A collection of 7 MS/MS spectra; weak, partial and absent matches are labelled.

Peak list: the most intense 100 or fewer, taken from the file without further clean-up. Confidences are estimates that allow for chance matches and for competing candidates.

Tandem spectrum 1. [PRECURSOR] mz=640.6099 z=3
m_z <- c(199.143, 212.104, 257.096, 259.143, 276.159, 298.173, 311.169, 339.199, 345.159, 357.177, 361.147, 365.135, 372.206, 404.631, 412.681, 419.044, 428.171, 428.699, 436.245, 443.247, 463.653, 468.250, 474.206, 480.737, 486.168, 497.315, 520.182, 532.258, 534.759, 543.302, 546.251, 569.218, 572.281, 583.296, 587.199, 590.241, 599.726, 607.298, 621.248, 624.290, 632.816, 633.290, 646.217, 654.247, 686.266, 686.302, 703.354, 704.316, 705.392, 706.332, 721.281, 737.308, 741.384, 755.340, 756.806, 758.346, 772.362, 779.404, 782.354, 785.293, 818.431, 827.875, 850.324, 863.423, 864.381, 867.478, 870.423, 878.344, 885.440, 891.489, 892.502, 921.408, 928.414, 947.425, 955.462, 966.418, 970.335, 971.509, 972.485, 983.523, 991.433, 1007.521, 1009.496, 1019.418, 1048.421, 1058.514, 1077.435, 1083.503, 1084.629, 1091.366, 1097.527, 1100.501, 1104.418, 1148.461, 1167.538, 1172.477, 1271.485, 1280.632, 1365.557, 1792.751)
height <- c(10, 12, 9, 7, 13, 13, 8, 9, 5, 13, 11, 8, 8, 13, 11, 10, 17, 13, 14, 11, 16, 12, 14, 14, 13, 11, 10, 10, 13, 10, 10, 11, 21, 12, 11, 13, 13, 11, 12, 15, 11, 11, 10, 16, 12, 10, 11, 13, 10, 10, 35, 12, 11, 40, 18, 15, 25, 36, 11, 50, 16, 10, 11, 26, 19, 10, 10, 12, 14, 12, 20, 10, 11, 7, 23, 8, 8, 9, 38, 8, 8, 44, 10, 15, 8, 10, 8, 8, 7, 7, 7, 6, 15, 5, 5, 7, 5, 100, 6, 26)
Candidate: HMNADTDYSIAEAAFNK + a sodium ion in place of a proton (+21.982 Da) (site open)
How sure: uncertain, 40%
Other possibilities: something unlisted [uncertain, 60%]
Peak assignments: 772.36 (y7); 885.44 (y8); 972.49 (y9); 569.22 (b5); 785.29 (b7); 1148.46 (b10); 721.28 (b13²⁺); 756.81 (b14²⁺); 755.34 (y7-NH3); 955.46 (y9-NH3); 365.14 (b3-H2O); 878.34 (b16-H2O²⁺)

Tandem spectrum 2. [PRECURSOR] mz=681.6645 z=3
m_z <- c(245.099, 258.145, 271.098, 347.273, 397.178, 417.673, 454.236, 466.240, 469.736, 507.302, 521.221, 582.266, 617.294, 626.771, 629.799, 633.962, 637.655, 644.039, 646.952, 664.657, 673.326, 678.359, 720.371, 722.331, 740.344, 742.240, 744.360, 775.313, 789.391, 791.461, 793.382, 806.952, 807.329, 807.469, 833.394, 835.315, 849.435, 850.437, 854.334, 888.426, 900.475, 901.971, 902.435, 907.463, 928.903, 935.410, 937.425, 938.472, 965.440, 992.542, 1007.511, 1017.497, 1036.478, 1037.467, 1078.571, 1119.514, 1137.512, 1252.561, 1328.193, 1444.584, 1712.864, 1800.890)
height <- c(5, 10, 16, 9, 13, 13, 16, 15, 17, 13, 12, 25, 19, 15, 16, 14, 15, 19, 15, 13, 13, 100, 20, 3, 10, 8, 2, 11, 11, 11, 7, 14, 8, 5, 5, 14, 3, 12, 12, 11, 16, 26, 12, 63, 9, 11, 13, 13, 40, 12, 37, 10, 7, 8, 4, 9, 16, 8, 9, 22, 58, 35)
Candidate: DQSPASHEIATN[Deamidated]LGDFALR
How sure: outside chance, 35%
Other possibilities: DQSPASHEIATN[Deamidated]LGDFAIR [outside chance, 35%]; something unlisted [outside chance, 30%]
Peak assignments, assuming the first: 678.36 (y6); 1007.51 (y9); 1078.57 (y10); 1712.86 (y16); 965.44 (b9); 1036.48 (b10); 1137.51 (b11); 1252.56 (b12); 626.77 (b12²⁺); 720.37 (y13-H2O²⁺); 835.32 (b8-NH3); 417.67 (b8-H2O²⁺); 1119.51 (b11-H2O)

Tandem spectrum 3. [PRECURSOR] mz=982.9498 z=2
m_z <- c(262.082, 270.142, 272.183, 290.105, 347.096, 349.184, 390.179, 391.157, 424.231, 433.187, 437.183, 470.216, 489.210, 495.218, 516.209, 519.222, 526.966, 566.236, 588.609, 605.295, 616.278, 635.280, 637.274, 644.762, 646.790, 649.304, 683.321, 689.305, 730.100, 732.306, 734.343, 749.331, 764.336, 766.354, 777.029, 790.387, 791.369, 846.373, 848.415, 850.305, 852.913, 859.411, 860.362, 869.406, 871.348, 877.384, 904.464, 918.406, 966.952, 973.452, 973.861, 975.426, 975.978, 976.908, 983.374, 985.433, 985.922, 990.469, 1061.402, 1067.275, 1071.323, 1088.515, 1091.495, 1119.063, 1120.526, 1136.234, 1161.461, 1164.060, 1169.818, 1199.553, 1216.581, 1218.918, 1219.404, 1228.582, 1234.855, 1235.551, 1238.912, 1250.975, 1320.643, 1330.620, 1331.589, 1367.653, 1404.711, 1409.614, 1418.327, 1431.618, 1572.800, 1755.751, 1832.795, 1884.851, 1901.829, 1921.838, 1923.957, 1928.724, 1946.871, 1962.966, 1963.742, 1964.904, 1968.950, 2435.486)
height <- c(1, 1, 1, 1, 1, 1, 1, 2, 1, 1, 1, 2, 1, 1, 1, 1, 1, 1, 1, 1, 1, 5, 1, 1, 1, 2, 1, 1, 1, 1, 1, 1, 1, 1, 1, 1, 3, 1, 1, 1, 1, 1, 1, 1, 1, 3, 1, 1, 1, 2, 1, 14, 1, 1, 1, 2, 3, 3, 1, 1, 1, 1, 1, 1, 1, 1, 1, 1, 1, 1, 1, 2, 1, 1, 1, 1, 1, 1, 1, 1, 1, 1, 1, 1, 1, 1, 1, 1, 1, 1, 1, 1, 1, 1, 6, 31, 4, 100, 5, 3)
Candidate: FN[Deamidated]QMLNQIPNDYHSSR
How sure: favoured, 65%
Other possibilities: FNQ[Deamidated]MLNQIPNDYHSSR [outside chance, 25%]; something unlisted [outside chance, 10%]
Peak assignments, assuming the first: 349.18 (y3); 649.30 (y5); 764.34 (y6); 975.43 (y8); 1088.52 (y9); 1216.58 (y10); 1330.62 (y11); 391.16 (b3); 635.28 (b5); 749.33 (b6); 877.38 (b7); 990.47 (b8); 1199.55 (y10-NH3); 732.31 (b6-NH3); 860.36 (b7-NH3); 973.45 (b8-NH3)

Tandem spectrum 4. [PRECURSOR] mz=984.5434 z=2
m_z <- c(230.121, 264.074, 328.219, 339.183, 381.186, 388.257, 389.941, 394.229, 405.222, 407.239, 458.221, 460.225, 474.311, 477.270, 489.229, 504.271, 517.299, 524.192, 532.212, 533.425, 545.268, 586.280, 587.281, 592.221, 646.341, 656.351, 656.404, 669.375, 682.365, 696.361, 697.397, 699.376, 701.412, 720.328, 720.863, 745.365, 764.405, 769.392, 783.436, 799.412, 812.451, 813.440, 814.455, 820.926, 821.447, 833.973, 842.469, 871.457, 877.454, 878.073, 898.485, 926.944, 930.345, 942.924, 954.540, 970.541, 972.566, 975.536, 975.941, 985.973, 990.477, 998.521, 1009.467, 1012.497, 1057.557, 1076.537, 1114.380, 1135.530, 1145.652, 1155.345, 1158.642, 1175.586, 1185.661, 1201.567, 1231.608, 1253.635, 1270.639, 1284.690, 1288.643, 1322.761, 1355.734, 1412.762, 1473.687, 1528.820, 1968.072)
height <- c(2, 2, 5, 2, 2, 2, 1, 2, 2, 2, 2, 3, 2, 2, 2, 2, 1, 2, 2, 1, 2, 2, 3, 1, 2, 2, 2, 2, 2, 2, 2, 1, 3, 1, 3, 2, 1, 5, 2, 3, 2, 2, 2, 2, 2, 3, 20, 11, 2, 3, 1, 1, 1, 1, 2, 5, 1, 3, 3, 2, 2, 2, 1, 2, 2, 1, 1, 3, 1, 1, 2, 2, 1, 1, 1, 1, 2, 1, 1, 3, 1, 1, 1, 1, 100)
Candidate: LITIN[Deamidated]QQWKPVEELQK
How sure: probable, 90%
Precursor error: -0.3 ppm | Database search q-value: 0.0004
Peak assignments: 388.26 (y3); 517.30 (y4); 646.34 (y5); 842.47 (y7); 970.54 (y8); 1284.69 (y10); 1412.76 (y11); 764.41 (y12²⁺); 820.93 (y13²⁺); 871.46 (y14²⁺); 328.22 (b3); 812.45 (b7); 998.52 (b8); 1322.76 (b11); 477.27 (y8-NH3²⁺); 975.54 (prec-H2O²⁺); 1968.07 (prec); 696.36 (internal PVEELQ)

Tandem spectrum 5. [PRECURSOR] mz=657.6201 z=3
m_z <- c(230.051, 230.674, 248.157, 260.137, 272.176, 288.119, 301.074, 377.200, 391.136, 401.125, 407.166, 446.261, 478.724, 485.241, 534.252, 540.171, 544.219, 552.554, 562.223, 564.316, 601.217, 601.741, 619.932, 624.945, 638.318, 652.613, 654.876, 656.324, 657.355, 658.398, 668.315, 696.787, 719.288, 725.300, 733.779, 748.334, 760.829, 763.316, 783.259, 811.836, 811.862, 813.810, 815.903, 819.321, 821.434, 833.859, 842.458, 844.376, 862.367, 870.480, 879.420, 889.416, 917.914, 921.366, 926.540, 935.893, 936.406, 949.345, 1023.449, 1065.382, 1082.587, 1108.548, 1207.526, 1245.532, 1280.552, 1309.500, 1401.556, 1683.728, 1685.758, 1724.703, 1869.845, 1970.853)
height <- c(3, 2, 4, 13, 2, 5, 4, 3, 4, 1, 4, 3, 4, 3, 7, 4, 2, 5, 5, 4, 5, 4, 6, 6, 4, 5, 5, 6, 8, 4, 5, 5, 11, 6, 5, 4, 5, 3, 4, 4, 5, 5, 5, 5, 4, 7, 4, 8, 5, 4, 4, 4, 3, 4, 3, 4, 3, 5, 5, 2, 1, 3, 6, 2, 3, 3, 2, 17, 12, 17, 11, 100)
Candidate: TWYANEIHNLQDAETK with a calcium ion in place of two protons (+37.947 Da); the site is not settled
How sure: outside chance, 30%
Other possibilities: something unlisted [favoured, 70%]
Peak assignments: 248.16 (y2); 377.20 (y3); 601.22 (y5); 760.83 (y13²⁺); 1683.73 (y14); 1869.85 (y15); 862.37 (b14²⁺); 833.86 (y14-NH3²⁺); 260.14 (a2); 1970.85 (prec)

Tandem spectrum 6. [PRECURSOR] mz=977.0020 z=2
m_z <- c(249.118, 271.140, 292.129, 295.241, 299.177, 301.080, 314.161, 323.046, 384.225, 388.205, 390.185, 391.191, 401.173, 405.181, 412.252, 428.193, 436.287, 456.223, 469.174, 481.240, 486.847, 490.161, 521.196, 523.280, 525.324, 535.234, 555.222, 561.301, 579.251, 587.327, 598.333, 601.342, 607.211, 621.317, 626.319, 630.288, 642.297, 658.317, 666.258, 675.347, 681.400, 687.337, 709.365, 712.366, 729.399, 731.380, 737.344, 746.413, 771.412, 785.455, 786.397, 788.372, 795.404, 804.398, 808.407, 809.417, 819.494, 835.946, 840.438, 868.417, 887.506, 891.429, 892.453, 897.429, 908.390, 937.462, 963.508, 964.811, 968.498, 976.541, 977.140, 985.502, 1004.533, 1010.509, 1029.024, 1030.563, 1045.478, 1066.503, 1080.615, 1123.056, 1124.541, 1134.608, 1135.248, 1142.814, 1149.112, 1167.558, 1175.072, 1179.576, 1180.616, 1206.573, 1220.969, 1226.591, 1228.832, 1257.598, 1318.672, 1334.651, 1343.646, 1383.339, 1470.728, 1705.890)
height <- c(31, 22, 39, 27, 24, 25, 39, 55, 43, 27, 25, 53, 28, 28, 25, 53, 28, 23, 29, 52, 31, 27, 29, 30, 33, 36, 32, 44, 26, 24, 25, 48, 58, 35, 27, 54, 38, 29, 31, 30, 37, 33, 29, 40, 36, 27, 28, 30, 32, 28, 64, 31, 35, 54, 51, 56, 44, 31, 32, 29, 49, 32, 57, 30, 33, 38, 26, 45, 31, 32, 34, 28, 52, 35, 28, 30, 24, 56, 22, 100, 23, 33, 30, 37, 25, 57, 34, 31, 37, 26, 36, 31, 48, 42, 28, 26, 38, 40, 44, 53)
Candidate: AQALVQYLEEPLTQVAAS with a sodium ion in place of a proton (+21.982 Da); the site is not settled
How sure: uncertain, 40%
Other possibilities: something unlisted [uncertain, 60%]
Peak assignments: 937.46 (y9); 1066.50 (y10); 1179.58 (y11); 1470.73 (y13); 271.14 (b3); 384.23 (b4); 887.51 (b8); 1167.56 (b10); 1705.89 (b15); 968.50 (prec-NH3²⁺)

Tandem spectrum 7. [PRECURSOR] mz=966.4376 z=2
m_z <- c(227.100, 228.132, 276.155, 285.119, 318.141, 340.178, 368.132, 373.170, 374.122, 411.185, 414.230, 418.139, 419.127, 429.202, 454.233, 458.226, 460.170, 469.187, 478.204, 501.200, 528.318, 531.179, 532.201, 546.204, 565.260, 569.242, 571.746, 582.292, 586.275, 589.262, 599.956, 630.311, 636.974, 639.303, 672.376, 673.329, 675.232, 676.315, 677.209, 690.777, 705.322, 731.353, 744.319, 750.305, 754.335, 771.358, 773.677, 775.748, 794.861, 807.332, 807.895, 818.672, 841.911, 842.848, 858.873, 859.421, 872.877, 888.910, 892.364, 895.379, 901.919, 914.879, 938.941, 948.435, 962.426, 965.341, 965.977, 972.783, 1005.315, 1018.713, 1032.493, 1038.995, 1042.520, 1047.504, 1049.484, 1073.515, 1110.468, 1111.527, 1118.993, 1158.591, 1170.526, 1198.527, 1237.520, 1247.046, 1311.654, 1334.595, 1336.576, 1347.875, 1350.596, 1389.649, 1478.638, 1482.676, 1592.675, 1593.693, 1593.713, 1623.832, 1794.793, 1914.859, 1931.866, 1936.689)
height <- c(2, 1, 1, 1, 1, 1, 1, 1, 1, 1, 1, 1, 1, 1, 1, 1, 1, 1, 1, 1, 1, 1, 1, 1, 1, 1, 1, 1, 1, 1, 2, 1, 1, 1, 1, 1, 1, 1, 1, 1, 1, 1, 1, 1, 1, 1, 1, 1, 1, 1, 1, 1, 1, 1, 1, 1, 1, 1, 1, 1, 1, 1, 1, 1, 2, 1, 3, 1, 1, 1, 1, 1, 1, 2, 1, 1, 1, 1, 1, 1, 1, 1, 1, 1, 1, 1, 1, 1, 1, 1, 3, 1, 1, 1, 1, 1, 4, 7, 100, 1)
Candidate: [Delta:H(2)C(2)]-EAINQGMDEELERDEK
How sure: uncertain, 40%
Other possibilities: something unlisted [uncertain, 60%]
Peak assignments: 276.16 (y2); 676.32 (y5); 1047.50 (y8); 1350.60 (y11); 1478.64 (y12); 1592.68 (y13); 888.91 (y15²⁺); 227.10 (b2); 454.23 (b4); 582.29 (b5); 639.30 (b6); 771.36 (b13²⁺); 373.17 (y3-H2O); 565.26 (b5-NH3); 1931.87 (prec)

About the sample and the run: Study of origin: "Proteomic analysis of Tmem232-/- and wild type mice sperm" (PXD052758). Organism(s): Mus musculus. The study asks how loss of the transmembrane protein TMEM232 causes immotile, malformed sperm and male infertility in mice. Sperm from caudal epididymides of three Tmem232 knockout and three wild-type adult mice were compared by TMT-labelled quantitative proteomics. Peptides were generated by digestion with trypsin. Instrument of acquisition: timsTOF Pro. The peak lists were processed by MaxQuant, which moves fragments of known charge to their 1+ m/z.